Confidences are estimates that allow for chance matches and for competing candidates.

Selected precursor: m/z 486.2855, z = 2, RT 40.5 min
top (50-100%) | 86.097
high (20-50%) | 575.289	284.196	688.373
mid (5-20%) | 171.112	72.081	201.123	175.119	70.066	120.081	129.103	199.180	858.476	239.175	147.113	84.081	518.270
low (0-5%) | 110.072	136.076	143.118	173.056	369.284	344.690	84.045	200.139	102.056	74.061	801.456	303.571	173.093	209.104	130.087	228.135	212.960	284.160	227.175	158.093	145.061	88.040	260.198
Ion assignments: y1 +R (175.119) | y5 (518.270) | y6 +G (575.289) | y7 +L (688.373) | y7^2 (344.690) | y8 +L (801.456) | y9 +G (858.476) | b2 +IG (171.112) | b3 +L (284.196) | y1-17 (158.093) | a2 (143.118) | int. AT (173.093) | int. LL-28 (199.180) | int. LL (227.175) | int. LGG (228.135) | imm(T) (74.061) | imm(L/I) (86.097)
Best hit: IGLLGGNATR (confidence 99%)
Mods: none
Formula: C41H74N14O13
Calculated mass: 970.5560 Da
Matched intensity: 69%
Backbone bonds with an ion: 6 of 9
Species: Bos taurus
Observed mass: 970.556 Da
Order not shown by the fragments: G6-T9

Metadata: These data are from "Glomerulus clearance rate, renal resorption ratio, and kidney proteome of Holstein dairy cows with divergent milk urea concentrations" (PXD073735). The sample derives from Bos taurus. Digestion protease: trypsin. Run on Q Exactive HF.